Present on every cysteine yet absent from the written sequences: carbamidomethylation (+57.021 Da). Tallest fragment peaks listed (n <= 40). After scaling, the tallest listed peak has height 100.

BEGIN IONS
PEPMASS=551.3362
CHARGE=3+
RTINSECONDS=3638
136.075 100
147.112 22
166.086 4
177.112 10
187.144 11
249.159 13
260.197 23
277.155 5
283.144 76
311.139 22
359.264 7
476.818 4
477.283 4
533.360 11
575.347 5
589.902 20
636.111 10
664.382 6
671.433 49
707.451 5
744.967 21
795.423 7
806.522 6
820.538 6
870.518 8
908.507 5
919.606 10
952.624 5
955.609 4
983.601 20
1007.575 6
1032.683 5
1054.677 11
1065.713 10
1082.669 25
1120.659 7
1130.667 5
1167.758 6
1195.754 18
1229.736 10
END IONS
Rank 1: YFYLINRPILVLK
Confidence in the match: confident, 99%
Modified residues: none
Calculated mass: 1650.9861 Da
Error: +0.4 ppm
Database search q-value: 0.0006
Organism: Drosophila melanogaster
Precursor neutral mass: 1650.987 Da
Peak labels: 136.075 (immonium Y) | 147.112 (y1+) | 249.159 (YL-CO internal) | 260.197 (y2+) | 277.155 (YL internal) | 283.144 (a2+) | 311.139 (b2+) | 359.264 (y3+) | 476.818 (y8++) | 533.360 (y9++) | 589.902 (y10++) | 671.433 (y11++) | 744.967 (y12++) | 952.624 (y8+) | 1065.713 (y9+)

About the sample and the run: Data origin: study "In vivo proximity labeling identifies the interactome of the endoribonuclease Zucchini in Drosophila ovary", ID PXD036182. The sample under study is from Drosophila melanogaster. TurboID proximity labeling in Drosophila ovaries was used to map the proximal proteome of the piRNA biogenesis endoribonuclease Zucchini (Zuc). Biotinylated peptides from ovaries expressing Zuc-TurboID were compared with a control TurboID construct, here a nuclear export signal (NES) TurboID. Experimental condition: material: ovary; extract: streptavidin-enriched biotinylated peptides. The peptides come from proteins digested with trypsin. Instrument and fragmentation method: Orbitrap Eclipse, HCD.